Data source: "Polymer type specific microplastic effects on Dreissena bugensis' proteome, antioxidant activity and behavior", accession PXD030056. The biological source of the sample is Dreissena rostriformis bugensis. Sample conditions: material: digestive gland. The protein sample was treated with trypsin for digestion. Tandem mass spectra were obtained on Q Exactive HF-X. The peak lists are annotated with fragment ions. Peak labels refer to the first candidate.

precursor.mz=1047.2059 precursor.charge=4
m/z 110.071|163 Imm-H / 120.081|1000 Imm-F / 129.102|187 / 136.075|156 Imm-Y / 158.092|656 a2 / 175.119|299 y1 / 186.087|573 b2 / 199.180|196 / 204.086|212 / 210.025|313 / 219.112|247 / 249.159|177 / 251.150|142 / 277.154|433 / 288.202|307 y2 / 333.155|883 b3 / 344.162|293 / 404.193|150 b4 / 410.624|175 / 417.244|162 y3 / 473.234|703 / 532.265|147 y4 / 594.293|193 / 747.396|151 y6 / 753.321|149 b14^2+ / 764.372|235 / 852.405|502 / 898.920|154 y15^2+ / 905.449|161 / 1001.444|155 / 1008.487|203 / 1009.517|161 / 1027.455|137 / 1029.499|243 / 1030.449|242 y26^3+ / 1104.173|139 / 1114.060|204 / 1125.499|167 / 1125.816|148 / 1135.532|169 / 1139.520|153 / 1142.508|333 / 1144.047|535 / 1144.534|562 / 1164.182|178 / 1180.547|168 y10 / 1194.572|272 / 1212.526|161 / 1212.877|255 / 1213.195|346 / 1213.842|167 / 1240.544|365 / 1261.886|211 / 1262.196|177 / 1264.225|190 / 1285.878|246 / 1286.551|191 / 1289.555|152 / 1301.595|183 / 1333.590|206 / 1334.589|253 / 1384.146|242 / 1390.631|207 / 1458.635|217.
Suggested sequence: NAFAMFDADNTGHISEDYM[Oxidation]KDLLENM[Oxidation]GDNFSKDEIR [0.50]; alternatively NAFAM[Oxidation]FDADNTGHISEDYMKDLLENM[Oxidation]GDNFSKDEIR [0.35]; alternatively NAFAM[Oxidation]FDADNTGHISEDYM[Oxidation]KDLLENMGDNFSKDEIR [0.05]
Too few site-determining ions to place the modification firmly.
Precursor neutral mass: 4184.794 Da